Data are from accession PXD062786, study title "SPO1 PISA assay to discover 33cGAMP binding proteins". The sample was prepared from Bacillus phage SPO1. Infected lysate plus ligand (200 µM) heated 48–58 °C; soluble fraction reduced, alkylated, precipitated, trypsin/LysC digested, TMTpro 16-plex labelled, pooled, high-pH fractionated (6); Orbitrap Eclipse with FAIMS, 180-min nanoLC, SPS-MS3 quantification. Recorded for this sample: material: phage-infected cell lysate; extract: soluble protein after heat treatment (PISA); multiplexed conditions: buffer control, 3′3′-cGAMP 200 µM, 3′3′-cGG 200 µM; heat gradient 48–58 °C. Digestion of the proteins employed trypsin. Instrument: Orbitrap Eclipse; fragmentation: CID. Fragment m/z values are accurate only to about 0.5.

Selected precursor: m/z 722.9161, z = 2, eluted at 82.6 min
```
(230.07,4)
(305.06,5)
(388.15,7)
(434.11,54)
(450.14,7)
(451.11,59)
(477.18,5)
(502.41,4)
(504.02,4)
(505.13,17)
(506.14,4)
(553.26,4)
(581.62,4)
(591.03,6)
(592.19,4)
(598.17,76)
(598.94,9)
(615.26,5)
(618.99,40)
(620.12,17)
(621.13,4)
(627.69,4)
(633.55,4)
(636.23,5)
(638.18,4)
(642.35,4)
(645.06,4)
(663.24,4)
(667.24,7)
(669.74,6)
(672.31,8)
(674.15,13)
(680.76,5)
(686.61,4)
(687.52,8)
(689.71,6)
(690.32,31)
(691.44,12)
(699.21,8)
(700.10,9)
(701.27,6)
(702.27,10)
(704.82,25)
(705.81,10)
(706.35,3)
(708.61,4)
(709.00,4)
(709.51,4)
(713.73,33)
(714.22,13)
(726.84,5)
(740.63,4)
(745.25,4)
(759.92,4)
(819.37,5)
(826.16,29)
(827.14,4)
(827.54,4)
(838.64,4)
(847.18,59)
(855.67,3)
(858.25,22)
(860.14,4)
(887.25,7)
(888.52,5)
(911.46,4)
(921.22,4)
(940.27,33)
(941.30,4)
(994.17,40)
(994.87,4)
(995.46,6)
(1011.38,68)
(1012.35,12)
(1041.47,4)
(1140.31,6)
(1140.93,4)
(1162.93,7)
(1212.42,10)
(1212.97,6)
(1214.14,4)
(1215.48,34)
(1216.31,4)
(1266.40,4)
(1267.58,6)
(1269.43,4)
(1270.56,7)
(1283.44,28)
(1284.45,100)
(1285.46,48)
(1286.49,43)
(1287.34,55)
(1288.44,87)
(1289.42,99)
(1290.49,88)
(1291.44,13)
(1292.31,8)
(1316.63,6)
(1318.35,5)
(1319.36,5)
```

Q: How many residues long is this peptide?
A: Peptide length = 7 residues.

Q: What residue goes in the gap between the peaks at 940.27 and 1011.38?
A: Peak-to-peak difference 71.11; matches alanine (A), residue mass 71.04.

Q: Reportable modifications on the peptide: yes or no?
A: Yes, it is modified: a TMTpro tag on the N-terminus and a TMTpro tag on K7.

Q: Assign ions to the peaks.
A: 451.11 y1+, 598.17 y2+, 826.16 y4+, 940.27 y5+, 1011.38 y6+, 434.11 b1+, 505.13 b2+, 618.99 b3+, 847.18 b5+, 994.17 b6+, 700.10 b4-H2O+, 477.18 a2+, 591.03 a3+, 713.73 parent-H2O++, 620.12 b3+ isotope, 827.14 y4+ isotope, 941.30 y5+ isotope, 1012.35 y6+ isotope

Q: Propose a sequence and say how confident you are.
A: (+304.21)-EANVEFK(+304.21), 0.85

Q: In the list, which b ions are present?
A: b1, b2, b3, b5 and b6.

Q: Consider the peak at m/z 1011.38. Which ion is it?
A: Identity of m/z 1011.38: y6+ - the last 6 residues (ANVEFK), charge 1+.